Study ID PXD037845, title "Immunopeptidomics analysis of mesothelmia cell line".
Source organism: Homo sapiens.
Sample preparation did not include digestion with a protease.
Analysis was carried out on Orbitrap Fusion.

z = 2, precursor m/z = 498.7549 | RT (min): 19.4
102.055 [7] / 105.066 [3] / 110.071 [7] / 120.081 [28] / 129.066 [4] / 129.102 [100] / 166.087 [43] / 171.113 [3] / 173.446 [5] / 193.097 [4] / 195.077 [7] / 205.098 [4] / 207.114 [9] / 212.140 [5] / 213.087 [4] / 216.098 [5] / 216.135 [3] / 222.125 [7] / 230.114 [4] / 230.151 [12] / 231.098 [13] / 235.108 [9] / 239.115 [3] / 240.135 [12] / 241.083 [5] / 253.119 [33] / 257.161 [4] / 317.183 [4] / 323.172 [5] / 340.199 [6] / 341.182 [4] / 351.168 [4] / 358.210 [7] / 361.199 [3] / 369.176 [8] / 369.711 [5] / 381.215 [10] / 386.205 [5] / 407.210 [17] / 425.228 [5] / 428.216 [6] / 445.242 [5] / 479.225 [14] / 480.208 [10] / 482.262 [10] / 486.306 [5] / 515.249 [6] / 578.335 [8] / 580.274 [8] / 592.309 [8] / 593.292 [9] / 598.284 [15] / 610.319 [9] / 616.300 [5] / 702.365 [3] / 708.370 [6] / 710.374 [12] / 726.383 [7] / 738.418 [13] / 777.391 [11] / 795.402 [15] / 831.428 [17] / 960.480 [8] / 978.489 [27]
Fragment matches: 166.087 [y1 +F], 253.119 [y2 +S], 381.215 [y3 +K], 482.262 [y4 +T], 610.319 [y5 +Q], 738.418 [y6 +K], 369.711 [y6^2+], 515.249 [b4], 616.300 [b5 +T], 831.428 [b7 +KS], 235.108 [y2-18], 592.309 [y5-18], 593.292 [y5-17], 361.199 [y6-17^2+], 425.228 [y7-18^2+], 241.083 [b2-18], 369.176 [b3-18], 598.284 [b5-18], 726.383 [b6-18], 407.210 [b7-18^2+], 102.055 [a1], 231.098 [a2], 212.140 [internal TK-18], 216.135 [internal KS], 230.114 [internal QT], 230.151 [internal TK], 257.161 [internal KQ], 317.183 [internal TKS], 340.199 [internal KQT-18], 358.210 [internal KQT], 386.205 [internal EKQ], 445.242 [internal QTKS], 486.306 [internal KQTK], 120.081 [immonium F]
Rank 1: EEKQTKSF
Probability correct: 99%
Mods: none; Monoisotopic mass: 995.4924 Da; Bonds covered: 6 of 7; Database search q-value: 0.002; Taxon: Homo sapiens; Precursor neutral mass: 995.495 Da